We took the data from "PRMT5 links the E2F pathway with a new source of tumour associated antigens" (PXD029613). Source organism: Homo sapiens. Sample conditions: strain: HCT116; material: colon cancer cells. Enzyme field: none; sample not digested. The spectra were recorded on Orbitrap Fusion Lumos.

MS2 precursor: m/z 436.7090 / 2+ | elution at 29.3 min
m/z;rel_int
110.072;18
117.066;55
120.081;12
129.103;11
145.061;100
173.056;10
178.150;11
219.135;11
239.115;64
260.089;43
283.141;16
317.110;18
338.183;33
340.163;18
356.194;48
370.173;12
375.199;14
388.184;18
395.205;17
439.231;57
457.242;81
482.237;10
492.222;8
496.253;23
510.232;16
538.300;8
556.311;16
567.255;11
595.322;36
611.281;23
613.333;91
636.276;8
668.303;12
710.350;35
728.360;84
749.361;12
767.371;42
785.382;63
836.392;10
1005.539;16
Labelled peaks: b2 at 145.061; y6 at 613.333; y7 at 728.360; y4 at 457.242; TH internal at 239.115; y8 at 785.382; y4-H2O at 439.231; a2 at 117.066; y3 at 356.194; b3 at 260.089; y8-H2O at 767.371; y6-H2O at 595.322; y7-H2O at 710.350; y3-H2O at 338.183; b4 at 317.110; THT internal at 340.163; imm H at 110.072; GVTH internal at 395.205; y5 at 556.311; y2 at 219.135; GD internal at 173.056; y5-H2O at 538.300; b7-H2O at 636.276
Top hit: SGDGVTHTV, 0.99
Monoisotopic mass: 871.4036 Da
Mass error: -0.1 ppm
Bond coverage: 7 of 8
Order taken from the database: T8-V9